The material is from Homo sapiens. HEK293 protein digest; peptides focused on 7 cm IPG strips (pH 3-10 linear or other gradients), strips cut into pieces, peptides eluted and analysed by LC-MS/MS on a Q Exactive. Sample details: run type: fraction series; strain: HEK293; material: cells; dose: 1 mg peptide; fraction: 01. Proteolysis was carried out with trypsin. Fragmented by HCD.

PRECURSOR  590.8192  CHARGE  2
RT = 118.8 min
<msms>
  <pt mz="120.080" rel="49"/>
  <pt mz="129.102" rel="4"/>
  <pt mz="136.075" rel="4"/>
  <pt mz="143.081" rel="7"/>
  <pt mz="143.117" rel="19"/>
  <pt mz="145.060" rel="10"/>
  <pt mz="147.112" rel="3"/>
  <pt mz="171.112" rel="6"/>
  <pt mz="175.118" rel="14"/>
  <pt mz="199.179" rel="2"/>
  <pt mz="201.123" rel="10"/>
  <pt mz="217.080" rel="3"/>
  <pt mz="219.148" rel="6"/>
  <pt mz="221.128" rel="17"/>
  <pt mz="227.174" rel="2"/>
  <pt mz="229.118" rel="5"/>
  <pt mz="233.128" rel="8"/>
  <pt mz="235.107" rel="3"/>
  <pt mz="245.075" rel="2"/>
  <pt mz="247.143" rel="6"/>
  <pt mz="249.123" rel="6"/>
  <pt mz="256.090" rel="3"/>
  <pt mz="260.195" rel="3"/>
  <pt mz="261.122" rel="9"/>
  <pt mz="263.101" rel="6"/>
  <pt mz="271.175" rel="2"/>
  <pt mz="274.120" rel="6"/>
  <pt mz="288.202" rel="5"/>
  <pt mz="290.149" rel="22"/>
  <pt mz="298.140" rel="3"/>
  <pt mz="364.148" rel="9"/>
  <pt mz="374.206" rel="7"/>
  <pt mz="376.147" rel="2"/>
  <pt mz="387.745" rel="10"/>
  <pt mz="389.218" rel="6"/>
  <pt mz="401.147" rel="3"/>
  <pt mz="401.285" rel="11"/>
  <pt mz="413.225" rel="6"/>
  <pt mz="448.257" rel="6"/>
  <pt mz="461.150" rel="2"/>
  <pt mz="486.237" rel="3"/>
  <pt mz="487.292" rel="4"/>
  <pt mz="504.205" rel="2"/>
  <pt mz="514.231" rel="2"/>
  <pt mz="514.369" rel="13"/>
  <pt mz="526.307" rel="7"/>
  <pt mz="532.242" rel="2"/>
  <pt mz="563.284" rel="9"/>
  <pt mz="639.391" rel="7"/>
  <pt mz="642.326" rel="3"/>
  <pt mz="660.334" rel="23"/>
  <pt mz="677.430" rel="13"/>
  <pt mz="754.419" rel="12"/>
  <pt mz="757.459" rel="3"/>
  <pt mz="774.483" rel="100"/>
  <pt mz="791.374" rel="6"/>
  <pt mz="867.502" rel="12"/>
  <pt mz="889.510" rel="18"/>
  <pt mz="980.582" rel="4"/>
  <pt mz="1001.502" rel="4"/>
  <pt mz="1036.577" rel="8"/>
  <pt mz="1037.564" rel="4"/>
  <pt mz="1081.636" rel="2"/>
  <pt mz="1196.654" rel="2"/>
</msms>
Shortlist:
  [Carbamyl]-TFDPYIIIR (0.99)
Elemental formula: C56H85N13O15
Theoretical neutral mass: 1179.6288 Da
Precursor mass error: -4.2 ppm
Explained intensity: 54%
Neutral mass: 1179.624 Da
Peak annotations: y1 (175.118), y2 (288.202), y3 (401.285), y4 (514.369), y5 (677.430), y6 (774.483), y6^2 (387.745), y7 (889.510), y8 (1036.577), b1 (145.060), b4 (504.205), y2-17 (271.175), y6-17 (757.459), b2-18 (274.120), int II-28 (199.179), int II (227.174), int PY-28 (233.128), int FD-28 (235.107), int PY (261.122), int FD (263.101), int PYI (374.206), int DPY (376.147), int PYII (487.292), immonium F (120.080), immonium Y (136.075)